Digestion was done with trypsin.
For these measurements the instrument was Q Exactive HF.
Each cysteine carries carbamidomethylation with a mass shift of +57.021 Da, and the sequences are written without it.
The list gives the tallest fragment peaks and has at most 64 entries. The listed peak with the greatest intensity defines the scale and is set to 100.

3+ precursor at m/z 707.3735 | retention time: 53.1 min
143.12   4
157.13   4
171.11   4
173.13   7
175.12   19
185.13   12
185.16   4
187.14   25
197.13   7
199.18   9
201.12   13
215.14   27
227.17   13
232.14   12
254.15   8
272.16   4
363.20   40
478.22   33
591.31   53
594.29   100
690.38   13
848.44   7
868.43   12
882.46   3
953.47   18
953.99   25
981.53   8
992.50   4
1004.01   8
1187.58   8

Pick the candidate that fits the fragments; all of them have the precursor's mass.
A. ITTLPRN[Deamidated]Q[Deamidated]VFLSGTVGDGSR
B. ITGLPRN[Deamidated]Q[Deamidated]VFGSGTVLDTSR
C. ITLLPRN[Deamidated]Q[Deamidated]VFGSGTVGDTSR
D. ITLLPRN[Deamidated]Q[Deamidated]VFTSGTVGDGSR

Answer: B
In terms of matched b and y ions, the counts are 4 for A, 14 for B, 6 for C and 4 for D.

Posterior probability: 0.95
Peak assignments:
  175.12 y1
  363.20 y3
  478.22 y4
  591.31 y5
  690.38 y6
  848.44 y8
  992.50 y10
  868.43 y16²⁺
  953.47 y18²⁺
  1004.01 y19²⁺
  215.14 b2
  272.16 b3
  882.46 b8
  981.53 b9
  197.13 b2-H2O
  254.15 b3-H2O
  187.14 a2
  143.12 GL-CO internal
  171.11 GL internal
  173.13 TV-CO internal
  201.12 TV internal